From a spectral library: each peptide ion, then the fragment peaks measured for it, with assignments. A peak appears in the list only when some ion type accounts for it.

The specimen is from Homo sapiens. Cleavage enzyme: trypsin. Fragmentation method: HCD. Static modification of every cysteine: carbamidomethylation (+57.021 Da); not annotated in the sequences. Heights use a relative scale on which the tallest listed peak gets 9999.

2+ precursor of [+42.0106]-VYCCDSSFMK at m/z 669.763
114.09|9999 <a1>
277.15|8012 <a2>
1034.37|5703 <y8>
136.08|4194 <immonium Y>
874.34|2846 <y7>
147.11|2417 <y1>
129.10|1893 <y1-H2O>
599.29|1730 <y5>
305.15|1588 <b2>
120.08|1492 <immonium F>
133.04|1490 <immonium C(cam)>
287.14|1437 <b2-H2O>
1197.44|1340 <y9>
714.31|1297 <y6>
130.09|1258 <y1-NH3>
425.22|1056 <y3>
512.25|796 <y4>
436.10|724 <int. CCD>
517.69|669 <y8 2+>
1017.35|626 <y8-NH3>
321.07|455 <int. CC>
465.18|360 <b3>
1016.36|322 <y8-H2O>
363.09|302 <int. CDS>
523.13|297 <int. CCDS>
104.05|292 <immonium M>
322.14|287 <int. SSF>
How sure: 99%